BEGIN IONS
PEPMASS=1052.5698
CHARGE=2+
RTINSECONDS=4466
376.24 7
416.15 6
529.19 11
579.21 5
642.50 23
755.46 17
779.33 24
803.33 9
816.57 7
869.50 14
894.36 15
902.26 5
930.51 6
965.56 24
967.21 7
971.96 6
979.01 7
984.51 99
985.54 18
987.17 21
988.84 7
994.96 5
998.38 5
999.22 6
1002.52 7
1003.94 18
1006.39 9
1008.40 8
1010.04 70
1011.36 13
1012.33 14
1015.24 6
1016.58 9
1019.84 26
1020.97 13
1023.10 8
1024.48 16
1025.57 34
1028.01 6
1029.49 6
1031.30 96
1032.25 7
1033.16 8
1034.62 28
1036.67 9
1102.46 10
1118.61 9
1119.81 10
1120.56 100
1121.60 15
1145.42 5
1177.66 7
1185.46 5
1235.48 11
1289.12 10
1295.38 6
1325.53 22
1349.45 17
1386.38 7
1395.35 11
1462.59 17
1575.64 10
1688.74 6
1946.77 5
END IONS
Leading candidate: [+229.1629]-WLLLNDPEDTSSGAK[+229.1629] (firm)
Chemical formula: C88[13C]8H152N20[15N]2O30
Monoisotopic mass: 2103.1254 Da
Share of listed intensity explained: 43%
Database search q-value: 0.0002
Neutral mass: 2103.125 Da
Stretches of unproven order: P7-E8, T10-A14
Assigned peaks: 1120.56 y9; 984.51 b6; 779.33 y6; 642.50 b3; 1325.53 b9; 985.54 b6 13C; 755.46 b4; 1349.45 y11; 1462.59 y12; 894.36 y7; 1121.60 y9 13C; 869.50 b5; 1235.48 y10; 529.19 b2; 1575.64 y13; 1102.46 y9-H2O; 1006.39 y8-NH3; 376.24 y1; 416.15 b1; 1688.74 y14

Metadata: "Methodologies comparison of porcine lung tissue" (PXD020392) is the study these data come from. Organism: Sus scrofa domesticus. Experimental condition: material: lung tissue; tmt mix: control and hydrogen sulfide inhalation lung samples; fraction: fraction 4. Protein digestion was performed with trypsin. Spectra were acquired by CID fragmentation; the instrument was Orbitrap Fusion Lumos. Fragment m/z values are accurate only to about 0.5.